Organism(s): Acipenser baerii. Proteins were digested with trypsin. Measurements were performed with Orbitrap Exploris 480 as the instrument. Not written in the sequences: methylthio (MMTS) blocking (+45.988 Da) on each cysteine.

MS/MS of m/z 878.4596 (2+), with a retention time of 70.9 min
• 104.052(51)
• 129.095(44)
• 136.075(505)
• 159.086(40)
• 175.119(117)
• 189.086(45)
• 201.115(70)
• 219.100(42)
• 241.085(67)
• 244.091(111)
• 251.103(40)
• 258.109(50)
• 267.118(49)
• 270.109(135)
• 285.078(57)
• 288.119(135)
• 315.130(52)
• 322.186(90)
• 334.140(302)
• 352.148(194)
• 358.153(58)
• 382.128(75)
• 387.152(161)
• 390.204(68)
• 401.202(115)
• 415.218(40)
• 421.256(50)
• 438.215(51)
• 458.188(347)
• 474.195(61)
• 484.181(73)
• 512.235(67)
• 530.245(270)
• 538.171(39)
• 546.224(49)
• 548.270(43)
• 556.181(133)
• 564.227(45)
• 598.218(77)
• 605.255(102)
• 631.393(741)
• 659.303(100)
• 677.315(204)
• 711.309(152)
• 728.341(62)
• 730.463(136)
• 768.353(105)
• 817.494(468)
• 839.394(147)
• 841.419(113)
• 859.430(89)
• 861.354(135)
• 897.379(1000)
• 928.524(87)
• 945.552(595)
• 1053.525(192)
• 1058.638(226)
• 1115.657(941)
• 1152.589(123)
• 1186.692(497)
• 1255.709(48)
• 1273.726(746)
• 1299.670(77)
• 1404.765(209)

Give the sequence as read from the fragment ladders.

The precursor at m/z 878.4596 with charge 2+ has a neutral mass of 1754.905 Da.

y-ion ladder, read starting at the C-terminus, from H2O plus a proton (19.018):
y1 175.119: +156.101 = R
y2 322.186: +147.067 = F
y3 421.256: +99.070 = V
y5 631.393: +210.137 = a gap, perhaps L/I + P
y6 730.463: +99.070 = V
y7 817.494: +87.031 = S
y8 945.552: +128.058 = Q
y9 1058.638: +113.086 = L/I
y10 1115.657: +57.019 = G
y11 1186.692: +71.035 = A
y12 1273.726: +87.034 = S
y13 1404.765: +131.039 = M
From the last y ion up to MH+: 351.15 = a gap of unknown composition

b series (read from the N-terminus; start 1.007, a proton):
b2 189.086: +188.079 = a gap, perhaps G + M, or S + T
b3 352.148: +163.062 = Y

Putting the steps together: [gap 188.079]YMSAGLQSV[gap 210.137]VFR. This is not a full sequence. Read L as L or I.

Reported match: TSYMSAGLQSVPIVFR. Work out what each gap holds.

Gap 188.079 -> TS (188.080)
Gap 210.137 -> PI (210.137)
Its calculated mass is 1754.903 Da, and the precursor gives 1754.905.

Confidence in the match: 99%
Interpreted peaks:
1115.657 y10
1273.726 y12
631.393 y5
945.552 y8
136.075 immonium Y
1186.692 y11
817.494 y7
334.140 b3-H2O
1058.638 y9
1404.765 y13
352.148 b3
730.463 y6
175.119 y1
322.186 y2
928.524 y8-NH3
104.052 immonium M
421.256 y3
1255.709 y12-H2O
189.086 b2
251.103 internal-SY